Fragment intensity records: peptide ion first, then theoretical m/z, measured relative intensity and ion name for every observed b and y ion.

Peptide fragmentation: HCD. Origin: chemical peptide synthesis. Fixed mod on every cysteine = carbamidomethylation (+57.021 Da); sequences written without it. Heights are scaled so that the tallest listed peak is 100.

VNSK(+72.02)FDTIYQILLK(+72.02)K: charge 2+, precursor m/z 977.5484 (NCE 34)
147.1128 / 22 [y1]
214.1186 / 53 [b2]
301.1506 / 20 [b3]
347.2289 / 100 [y2]
460.3130 / 61 [y3]
501.2667 / 12 [b4]
573.3970 / 65 [y4]
686.4811 / 28 [y5]
747.8956 / 3 [b12++]
814.5397 / 22 [y6]
864.4098 / 7 [b7]
977.6030 / 60 [y7]
1090.6870 / 21 [y8]
1140.5571 / 3 [b9]
1191.7347 / 30 [y9]
1268.6157 / 3 [b10]
1306.7617 / 67 [y10]
1381.6998 / 5 [b11]
1453.8301 / 78 [y11]
1494.7838 / 41 [b12]
1653.9462 / 5 [y12]
1740.9783 / 6 [y13]

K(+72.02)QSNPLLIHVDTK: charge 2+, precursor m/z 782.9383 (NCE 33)
147.1128 / 17 [y1]
248.1605 / 46 [y2]
329.1819 / 97 [b2]
363.1874 / 34 [y3]
416.2140 / 45 [b3]
462.2558 / 24 [y4]
518.3135 / 4 [y9++]
530.2569 / 18 [b4]
599.3148 / 100 [y5]
627.3097 / 3 [b5]
712.3988 / 49 [y6]
740.3937 / 5 [b6]
825.4828 / 30 [y7]
853.4778 / 10 [b7]
938.5670 / 13 [y8]
966.5618 / 5 [b8]
1035.6198 / 100 [y9]
1103.6207 / 10 [b9]
1149.6626 / 21 [y10]
1236.6947 / 85 [y11]
1317.7162 / 9 [b11]
1364.7533 / 7 [y12]

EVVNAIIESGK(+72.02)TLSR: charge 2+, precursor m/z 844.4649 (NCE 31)
175.1190 / 100 [y1]
229.1183 / 50 [b2]
262.1510 / 14 [y2]
328.1867 / 12 [b3]
375.2350 / 11 [y3]
442.2296 / 10 [b4]
476.2827 / 13 [y4]
513.2667 / 34 [b5]
588.3351 / 1 [y10++]
606.8271 / 2 [b11++]
626.3508 / 10 [b6]
657.3510 / 4 [b12++]
676.3988 / 4 [y5]
733.4203 / 25 [y6]
757.4091 / 1 [b14++]
820.4523 / 33 [y7]
949.4949 / 52 [y8]
955.5095 / 1 [b9]
1012.5309 / 2 [b10]
1062.5790 / 93 [y9]
1175.6631 / 41 [y10]
1246.7002 / 11 [y11]
1360.7430 / 19 [y12]
1459.8115 / 4 [y13]

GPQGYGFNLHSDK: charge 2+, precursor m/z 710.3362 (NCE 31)
147.1128 / 100 [y1]
155.0815 / 32 [b2]
262.1397 / 18 [y2]
349.1718 / 43 [y3]
459.2274 / 15 [y8++]
486.2307 / 40 [y4]
503.2249 / 1 [b5]
540.7591 / 7 [y9++]
599.3148 / 10 [y5]
637.2834 / 2 [b12++]
681.8255 / 2 [y12++]
713.3577 / 25 [y6]
860.4261 / 13 [y7]
917.4476 / 64 [y8]
1080.5109 / 35 [y9]
1137.5323 / 28 [y10]

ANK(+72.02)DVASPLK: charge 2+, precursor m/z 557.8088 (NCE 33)
147.1128 / 41 [y1]
186.0873 / 23 [b2]
258.1630 / 1 [y5++]
260.1969 / 19 [y2]
357.2496 / 75 [y3]
386.2034 / 52 [b3]
444.2816 / 43 [y4]
465.2687 / 16 [y8++]
501.2303 / 9 [b4]
515.3188 / 48 [y5]
522.2902 / 6 [y9++]
600.2988 / 4 [b5]
614.3872 / 48 [y6]
671.3359 / 1 [b6]
729.4141 / 100 [y7]
758.3679 / 1 [b7]
855.4207 / 3 [b8]
929.5302 / 58 [y8]
968.5048 / 3 [b9]
1043.5731 / 2 [y9]